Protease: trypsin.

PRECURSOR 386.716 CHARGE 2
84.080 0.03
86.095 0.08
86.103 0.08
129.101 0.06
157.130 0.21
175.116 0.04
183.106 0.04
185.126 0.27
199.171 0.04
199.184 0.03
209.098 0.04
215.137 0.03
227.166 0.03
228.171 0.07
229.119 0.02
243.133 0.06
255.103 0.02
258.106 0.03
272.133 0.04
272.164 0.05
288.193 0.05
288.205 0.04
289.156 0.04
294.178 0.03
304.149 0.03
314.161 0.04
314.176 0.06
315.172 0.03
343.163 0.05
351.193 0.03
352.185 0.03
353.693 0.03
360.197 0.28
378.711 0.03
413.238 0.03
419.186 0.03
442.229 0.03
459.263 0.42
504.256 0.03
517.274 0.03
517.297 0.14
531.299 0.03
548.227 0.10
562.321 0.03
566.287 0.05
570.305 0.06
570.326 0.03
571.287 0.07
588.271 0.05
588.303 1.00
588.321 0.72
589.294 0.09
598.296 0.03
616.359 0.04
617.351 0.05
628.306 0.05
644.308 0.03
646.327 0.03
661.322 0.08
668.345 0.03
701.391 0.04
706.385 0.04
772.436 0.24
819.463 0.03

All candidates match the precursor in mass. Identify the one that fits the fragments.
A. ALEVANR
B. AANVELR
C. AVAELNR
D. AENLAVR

ALEVANR, choice A.

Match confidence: 0.99
Peak assignments: y5 (588.303), y4 (459.263), y3 (360.197), b2 (185.126), a2 (157.130), immonium L/I (86.095), y5-NH3 (571.287), int. LE (243.133), y5-H2O (570.305), b3 (314.176), y3-NH3 (343.163), y6 (701.391), y1 (175.116), y2 (289.156), y2-NH3 (272.133), b4 (413.238), y4-NH3 (442.229), int. LE-CO (215.137), y6++ (351.193)